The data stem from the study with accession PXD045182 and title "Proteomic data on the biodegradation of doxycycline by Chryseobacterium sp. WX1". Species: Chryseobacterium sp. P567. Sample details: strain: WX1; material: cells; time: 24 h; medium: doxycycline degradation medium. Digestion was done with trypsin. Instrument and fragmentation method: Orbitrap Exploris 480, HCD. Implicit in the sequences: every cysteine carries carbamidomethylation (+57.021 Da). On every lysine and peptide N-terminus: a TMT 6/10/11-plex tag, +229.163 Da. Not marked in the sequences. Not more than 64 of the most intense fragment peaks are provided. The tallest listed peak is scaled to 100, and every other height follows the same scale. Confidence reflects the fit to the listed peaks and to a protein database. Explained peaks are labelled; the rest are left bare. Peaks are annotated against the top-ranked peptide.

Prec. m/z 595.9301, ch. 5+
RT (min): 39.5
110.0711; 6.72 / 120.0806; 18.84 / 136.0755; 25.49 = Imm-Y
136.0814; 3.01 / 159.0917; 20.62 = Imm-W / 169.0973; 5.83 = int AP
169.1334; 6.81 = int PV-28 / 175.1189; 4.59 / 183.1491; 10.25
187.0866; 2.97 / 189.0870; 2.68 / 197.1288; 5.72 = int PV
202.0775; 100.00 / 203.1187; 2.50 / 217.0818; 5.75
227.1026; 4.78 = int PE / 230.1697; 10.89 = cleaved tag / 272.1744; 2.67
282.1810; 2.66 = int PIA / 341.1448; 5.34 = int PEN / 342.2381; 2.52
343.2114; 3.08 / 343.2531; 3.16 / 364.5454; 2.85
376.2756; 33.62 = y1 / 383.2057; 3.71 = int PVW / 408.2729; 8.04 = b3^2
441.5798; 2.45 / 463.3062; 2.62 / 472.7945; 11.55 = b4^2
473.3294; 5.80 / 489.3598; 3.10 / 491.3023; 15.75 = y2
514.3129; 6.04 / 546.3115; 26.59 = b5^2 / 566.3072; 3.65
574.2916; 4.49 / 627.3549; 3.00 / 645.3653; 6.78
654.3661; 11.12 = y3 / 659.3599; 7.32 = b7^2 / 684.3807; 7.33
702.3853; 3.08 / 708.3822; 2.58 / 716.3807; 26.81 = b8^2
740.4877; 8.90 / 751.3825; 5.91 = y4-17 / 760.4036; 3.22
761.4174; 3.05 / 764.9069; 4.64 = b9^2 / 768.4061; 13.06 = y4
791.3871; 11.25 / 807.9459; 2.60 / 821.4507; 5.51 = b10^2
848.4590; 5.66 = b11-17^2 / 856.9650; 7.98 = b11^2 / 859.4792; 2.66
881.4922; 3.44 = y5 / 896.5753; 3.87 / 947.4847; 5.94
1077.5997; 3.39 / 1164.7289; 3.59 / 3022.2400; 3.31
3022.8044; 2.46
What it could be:
1. KIDEM[+15.9949]PENPIAPVWLNYDK (confidence 0.99)
Chemical formula: C128[13C]12H218N27[15N]3O38S
Precursor error: +2.0 ppm
Matched intensity: 50%
Bonds covered: 13 of 18
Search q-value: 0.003
Precursor neutral mass: 2974.614 Da
Residues the ladder does not order: K1-D3, P6-E7, P12-W14